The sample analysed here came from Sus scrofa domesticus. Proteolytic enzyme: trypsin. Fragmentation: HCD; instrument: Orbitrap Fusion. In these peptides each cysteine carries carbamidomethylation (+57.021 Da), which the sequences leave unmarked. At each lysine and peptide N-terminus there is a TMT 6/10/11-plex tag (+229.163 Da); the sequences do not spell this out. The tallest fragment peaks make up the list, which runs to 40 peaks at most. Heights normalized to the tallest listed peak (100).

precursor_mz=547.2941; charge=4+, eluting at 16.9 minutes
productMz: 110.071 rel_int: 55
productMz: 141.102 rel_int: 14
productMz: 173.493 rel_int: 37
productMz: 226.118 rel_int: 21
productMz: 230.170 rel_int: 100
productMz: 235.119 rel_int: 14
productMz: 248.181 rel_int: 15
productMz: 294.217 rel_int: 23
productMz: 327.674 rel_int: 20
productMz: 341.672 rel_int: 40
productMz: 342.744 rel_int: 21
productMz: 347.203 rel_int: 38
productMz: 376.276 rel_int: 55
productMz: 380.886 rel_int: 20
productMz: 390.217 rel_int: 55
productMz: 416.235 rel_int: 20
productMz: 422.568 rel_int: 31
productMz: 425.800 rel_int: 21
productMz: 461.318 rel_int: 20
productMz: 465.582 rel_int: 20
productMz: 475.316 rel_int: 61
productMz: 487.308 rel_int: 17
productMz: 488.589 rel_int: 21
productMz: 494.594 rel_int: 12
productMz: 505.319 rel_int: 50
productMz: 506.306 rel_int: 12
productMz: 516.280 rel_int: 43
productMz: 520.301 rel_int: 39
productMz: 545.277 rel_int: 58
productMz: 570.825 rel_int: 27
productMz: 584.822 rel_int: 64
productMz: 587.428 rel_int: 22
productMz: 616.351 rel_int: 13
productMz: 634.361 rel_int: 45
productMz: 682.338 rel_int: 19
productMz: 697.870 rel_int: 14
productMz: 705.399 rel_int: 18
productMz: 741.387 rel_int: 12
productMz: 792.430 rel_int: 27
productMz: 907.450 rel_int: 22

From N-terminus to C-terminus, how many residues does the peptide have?
Residue count: 13.

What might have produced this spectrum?
GEEHKEPESAEEK
Posterior probability: 99%

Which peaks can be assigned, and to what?
y1	376.276
y2	505.319
y3	634.361
y4	705.399
y5	792.430
b2	416.235
b3	545.277
b4	682.338
b4++	341.672
b5++	520.301
b5+++	347.203
b6++	584.822
b6+++	390.217
b7+++	422.568
b8++	697.870
b8+++	465.582
b9++	741.387
b9+++	494.594
y2-H2O	487.308
y3-H2O	616.351
imm(H)	110.071
whole tag	230.170

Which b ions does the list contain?
b2, b3, b4, b5, b6, b7, b8 and b9.

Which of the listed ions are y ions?
y1, y2, y3, y4 and y5.

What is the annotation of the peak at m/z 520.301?
The annotation at m/z 520.301 is b5++, which stands for the first 5 residues (GEEHK), charge 2+.